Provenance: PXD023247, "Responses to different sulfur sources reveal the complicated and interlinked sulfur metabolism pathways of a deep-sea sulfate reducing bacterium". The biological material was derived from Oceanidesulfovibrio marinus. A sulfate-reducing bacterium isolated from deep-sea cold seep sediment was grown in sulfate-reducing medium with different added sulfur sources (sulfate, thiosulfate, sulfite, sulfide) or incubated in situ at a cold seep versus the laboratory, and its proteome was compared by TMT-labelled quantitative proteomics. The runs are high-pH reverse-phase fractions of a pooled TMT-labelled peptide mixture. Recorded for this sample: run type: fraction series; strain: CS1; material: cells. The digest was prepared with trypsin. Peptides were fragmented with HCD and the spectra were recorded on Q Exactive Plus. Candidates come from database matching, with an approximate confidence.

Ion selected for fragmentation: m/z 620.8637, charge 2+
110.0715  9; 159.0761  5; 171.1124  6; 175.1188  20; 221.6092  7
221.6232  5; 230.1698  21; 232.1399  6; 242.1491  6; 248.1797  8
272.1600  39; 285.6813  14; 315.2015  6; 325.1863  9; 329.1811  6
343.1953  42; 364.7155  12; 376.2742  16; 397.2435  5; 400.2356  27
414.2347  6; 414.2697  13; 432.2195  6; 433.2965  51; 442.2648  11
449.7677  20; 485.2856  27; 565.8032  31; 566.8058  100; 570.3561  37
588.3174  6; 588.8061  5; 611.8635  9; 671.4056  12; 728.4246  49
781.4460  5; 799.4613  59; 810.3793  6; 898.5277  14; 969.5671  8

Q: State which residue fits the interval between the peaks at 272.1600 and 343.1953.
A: With a residue mass of 71.0371, alanine (A) matches the gap of 71.0353.

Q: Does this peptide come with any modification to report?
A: Yes. Modification(s): a TMT 6/10/11-plex tag on K11.

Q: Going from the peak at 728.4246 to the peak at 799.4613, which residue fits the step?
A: The spacing of 71.0367 matches alanine (A), whose residue mass is 71.0371.

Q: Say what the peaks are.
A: 376.27 (y1 +K[TMT6plex]) | 433.30 (y2 +G) | 570.36 (y3 +H) | 671.41 (y4 +T) | 728.42 (y5 +G) | 364.72 (y5++) | 799.46 (y6 +A) | 400.24 (y6++) | 898.53 (y7 +V) | 449.77 (y7++) | 969.57 (y8 +A) | 485.29 (y8++) | 159.08 (b2 +TG) | 272.16 (b3 +I) | 343.20 (b4 +A) | 442.26 (b5 +V) | 781.45 (y6-H2O) | 325.19 (b4-H2O) | 315.20 (a4) | 414.27 (a5) | 611.86 (p-H2O++) | 171.11 (internal GI) | 242.15 (internal GIA) | 329.18 (internal VAGT) | 110.07 (imm H) | 230.17 (intact tag)

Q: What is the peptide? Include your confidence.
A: TGIAVAGTHGK[TMT6plex], 99%

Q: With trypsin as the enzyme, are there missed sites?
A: Zero missed sites.

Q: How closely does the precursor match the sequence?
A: The theoretical m/z is 620.8642, which gives an error of -0.8 ppm.